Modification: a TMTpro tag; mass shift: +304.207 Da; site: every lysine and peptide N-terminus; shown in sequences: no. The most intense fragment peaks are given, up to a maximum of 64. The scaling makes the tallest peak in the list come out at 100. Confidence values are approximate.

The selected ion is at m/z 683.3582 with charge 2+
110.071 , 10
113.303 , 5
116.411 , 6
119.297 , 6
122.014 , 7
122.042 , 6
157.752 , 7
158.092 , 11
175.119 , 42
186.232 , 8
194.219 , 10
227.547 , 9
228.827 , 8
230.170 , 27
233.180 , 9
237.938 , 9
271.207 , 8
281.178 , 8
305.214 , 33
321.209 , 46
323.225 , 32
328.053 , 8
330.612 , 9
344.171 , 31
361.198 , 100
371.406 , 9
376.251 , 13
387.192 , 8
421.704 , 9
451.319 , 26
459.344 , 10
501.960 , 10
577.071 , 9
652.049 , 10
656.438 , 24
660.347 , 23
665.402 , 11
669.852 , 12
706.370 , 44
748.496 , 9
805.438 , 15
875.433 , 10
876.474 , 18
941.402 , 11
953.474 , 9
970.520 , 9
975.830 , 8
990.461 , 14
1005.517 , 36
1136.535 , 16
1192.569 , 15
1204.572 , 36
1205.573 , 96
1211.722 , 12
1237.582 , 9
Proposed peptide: ANSEVAQ[Deamidated]WR
Confidence: confident, 99%
Molecular formula: C53[13C]7H93N15[15N]2O19
Theoretical neutral mass: 1364.7009 Da
Share of listed intensity explained: 38%
Backbone bonds with an ion: 6 of 8
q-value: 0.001
Neutral mass: 1364.702 Da
Marked peaks: [(158.092, "y1-NH3"), (175.119, "y1"), (305.214, "cleaved tag"), (344.171, "y2-NH3"), (361.198, "y2"), (376.251, "b1"), (660.347, "y5"), (706.370, "b4"), (805.438, "b5"), (876.474, "b6"), (990.461, "y8"), (1005.517, "b7")]

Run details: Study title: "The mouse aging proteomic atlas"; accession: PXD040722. In terms of species, the sample is from Mus musculus. Conditions of this sample: strain: C57BL/6J; genotype: wild type; mixed in run: ages 6, 15, 24 and 30 months. Proteins were cut into peptides with trypsin. The mass spectrometer was Orbitrap Fusion Lumos.